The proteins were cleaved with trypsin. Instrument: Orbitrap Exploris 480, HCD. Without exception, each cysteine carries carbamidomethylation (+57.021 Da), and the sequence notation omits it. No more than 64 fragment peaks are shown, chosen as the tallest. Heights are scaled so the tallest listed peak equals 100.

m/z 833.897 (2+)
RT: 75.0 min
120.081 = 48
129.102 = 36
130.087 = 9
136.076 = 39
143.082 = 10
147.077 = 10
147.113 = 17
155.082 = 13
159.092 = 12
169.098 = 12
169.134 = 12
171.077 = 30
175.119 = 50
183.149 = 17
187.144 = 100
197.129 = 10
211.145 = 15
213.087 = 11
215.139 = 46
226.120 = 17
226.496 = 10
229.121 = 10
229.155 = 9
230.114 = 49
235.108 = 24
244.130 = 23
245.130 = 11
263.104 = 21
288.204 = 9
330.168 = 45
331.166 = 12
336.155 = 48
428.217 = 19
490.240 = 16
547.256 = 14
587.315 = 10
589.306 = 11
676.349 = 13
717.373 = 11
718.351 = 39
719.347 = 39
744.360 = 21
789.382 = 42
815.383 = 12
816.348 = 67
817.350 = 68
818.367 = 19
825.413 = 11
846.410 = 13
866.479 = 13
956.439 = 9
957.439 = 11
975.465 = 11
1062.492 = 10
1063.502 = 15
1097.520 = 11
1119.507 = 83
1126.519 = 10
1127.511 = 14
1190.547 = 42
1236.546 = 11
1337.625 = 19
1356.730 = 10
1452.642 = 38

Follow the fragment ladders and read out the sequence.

At charge 2+, a precursor m/z of 833.897 gives a neutral mass of 1665.779 Da.

We read the y series from the C-terminus, starting from water plus a proton (19.018):
y1 175.119: +156.101 = R
y3 490.240: +315.121 = a gap consistent with E + W
y4 589.306: +99.066 = V
y5 717.373: +128.067 = Q
y6 846.410: +129.037 = E
y7 975.465: +129.055 = E
y8 1062.492: +87.027 = S
y9 1119.507: +57.015 = G
y10 1190.547: +71.040 = A
y11 1337.625: +147.078 = F
y12 1452.642: +115.017 = D
MH+ exceeds the last y ion by 214.14, corresponding to a gap consistent with L/I + T

The b-ion series, read from the N-terminus, with a start of 1.007 (one proton):
b2 215.139: +214.132 = a gap consistent with L/I + T
b3 330.168: +115.029 = D

Partial sequence: {214.132}DFAGSEEQV{315.121}R.

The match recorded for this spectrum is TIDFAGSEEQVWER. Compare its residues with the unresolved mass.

Gap 214.132 -> TI (214.132)
Gap 315.121 -> WE (315.122)
Whole peptide: calculated 1665.763 Da, measured 1665.779.

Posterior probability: 90%
Peak identities: 187.144 -> a2 | 1119.507 -> y9 | 175.119 -> y1 | 120.081 -> imm. F | 215.139 -> b2 | 330.168 -> b3 | 1190.547 -> y10 | 1452.642 -> y12 | 1337.625 -> y11 | 490.240 -> y3 | 846.410 -> y6 | 159.092 -> imm. W | 589.306 -> y4 | 975.465 -> y7 | 717.373 -> y5 | 957.439 -> y7-H2O | 1062.492 -> y8 | 197.129 -> b2-H2O